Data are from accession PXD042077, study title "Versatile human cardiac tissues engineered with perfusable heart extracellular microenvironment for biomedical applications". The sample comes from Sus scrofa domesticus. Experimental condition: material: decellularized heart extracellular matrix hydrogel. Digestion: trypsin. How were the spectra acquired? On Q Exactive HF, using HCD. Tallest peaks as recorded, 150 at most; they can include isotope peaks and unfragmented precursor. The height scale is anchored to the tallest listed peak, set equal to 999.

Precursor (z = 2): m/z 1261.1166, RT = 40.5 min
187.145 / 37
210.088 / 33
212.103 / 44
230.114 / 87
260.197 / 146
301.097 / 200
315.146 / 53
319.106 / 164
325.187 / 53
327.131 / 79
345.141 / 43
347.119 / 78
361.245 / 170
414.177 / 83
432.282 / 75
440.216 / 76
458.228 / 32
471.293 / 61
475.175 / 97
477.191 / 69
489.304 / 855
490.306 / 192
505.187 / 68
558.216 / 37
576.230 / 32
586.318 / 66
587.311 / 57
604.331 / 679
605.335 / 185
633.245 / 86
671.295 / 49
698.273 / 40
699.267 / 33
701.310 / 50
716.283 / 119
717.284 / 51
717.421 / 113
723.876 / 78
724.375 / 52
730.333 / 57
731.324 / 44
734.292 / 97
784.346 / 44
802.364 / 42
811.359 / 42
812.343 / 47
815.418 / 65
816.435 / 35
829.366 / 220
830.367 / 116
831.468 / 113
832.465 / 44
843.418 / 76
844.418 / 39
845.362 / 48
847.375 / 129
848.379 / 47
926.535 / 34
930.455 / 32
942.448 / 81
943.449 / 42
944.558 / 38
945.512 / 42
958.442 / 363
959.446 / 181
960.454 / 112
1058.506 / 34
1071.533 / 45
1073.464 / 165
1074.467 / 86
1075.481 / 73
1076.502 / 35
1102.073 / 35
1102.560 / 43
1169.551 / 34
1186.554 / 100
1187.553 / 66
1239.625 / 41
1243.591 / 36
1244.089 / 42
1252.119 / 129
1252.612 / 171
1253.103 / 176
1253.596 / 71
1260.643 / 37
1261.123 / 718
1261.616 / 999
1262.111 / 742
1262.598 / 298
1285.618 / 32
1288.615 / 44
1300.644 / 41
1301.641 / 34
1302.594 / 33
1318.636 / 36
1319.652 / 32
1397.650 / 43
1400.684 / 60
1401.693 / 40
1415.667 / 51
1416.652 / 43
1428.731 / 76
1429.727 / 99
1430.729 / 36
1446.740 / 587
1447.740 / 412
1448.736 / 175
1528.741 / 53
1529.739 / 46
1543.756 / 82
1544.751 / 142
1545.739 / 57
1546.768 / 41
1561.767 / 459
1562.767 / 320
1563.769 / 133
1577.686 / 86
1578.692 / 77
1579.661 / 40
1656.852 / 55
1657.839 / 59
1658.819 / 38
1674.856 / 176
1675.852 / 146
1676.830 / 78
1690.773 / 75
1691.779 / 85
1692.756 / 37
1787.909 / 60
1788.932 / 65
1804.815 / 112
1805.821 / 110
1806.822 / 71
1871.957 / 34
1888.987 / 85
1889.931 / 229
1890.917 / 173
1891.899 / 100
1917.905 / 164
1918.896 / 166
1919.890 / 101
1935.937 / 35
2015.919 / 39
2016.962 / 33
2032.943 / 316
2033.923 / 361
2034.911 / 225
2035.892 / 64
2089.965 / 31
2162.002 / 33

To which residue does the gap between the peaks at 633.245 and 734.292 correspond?
Peak-to-peak difference 101.047; matches threonine (T), residue mass 101.048.

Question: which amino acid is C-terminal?
Lysine, symbol K.

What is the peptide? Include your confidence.
* GTC(cam)WQTIIDGRC(cam)EININ(deam)GATLK - confident

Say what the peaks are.
260.197 y2 | 361.245 y3 | 432.282 y4 | 489.304 y5 | 604.331 y6 | 717.421 y7 | 831.468 y8 | 944.558 y9 | 1446.740 y13 | 723.876 y13^2+ | 1561.767 y14 | 1674.856 y15 | 1787.909 y16 | 1888.987 y17 | 1102.073 y19^2+ | 319.106 b3 | 505.187 b4 | 633.245 b5 | 734.292 b6 | 847.375 b7 | 1288.615 b11 | 1577.686 b13 | 1690.773 b14 | 1804.815 b15 | 1917.905 b16 | 2032.943 b17 | 2089.965 b18 | 471.293 y5-18 | 586.318 y6-18 | 587.311 y6-17 | 1428.731 y13-18 | 1429.727 y13-17 | 1543.756 y14-18 | 1544.751 y14-17 | 1656.852 y15-18 | 1871.957 y17-17 | 301.097 b3-18 | 716.283 b6-18 | 829.366 b7-18 | 942.448 b8-18 | 2015.919 b17-17 | 477.191 a4 | 1252.119 p-18^2+ | 1261.123 p^2+ | 212.103 int(QT-18) | 230.114 int(QT) | 315.146 int(WQ) | 345.141 int(N(deam)GAT) | 347.119 int(C(cam)W) | 475.175 int(C(cam)WQ) | 490.306 y5 isotope | 605.335 y6 isotope | 717.284 b6-18 isotope | 724.375 y13^2+ isotope | 830.367 b7-18 isotope | 832.465 y8 isotope | 848.379 b7 isotope | 943.449 b8-18 isotope | 1252.612 p-18^2+ isotope | 1261.616 p^2+ isotope | 1262.111 p^2+ 2nd isotope | 1430.729 y13-17 isotope | 1447.740 y13 isotope | 1448.736 y13 2nd isotope | 1562.767 y14 isotope | 1563.769 y14 2nd isotope | 1578.692 b13 isotope | 1675.852 y15 isotope | 1691.779 b14 isotope | 1805.821 b15 isotope | 1806.822 b15 2nd isotope | 1918.896 b16 isotope | 1919.890 b16 2nd isotope

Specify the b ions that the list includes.
b3, b4, b5, b6, b7, b11, b13, b14, b15, b16, b17 and b18.

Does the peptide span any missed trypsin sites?
The number of missed sites is 1: after R11.